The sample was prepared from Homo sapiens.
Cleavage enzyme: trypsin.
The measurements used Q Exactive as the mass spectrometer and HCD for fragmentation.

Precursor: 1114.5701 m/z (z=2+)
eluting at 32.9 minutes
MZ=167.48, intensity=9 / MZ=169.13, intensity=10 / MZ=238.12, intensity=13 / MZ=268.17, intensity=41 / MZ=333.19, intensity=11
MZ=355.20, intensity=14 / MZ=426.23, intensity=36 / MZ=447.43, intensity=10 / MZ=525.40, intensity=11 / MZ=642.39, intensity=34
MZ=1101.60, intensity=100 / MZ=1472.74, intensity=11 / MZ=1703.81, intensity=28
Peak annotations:
- 333.19: y3
- 642.39: y6
- 1101.60: y10
- 1472.74: y15
- 1703.81: y18
- 355.20: b4
- 426.23: b5
- 238.12: b3-H2O
- 268.17: internal PVA
Assignment: ASPVAVGSSGAGADPSFQPVLSAR
Estimated confidence: 90%
PTMs: none | Formula: C96H154N28O33 | Precursor mass error: +1.0 ppm | Cleavages seen: 7 of 23 | Source protein: Transcription factor Gibbin (AHDC1, Q5TGY3) | Taxon: Homo sapiens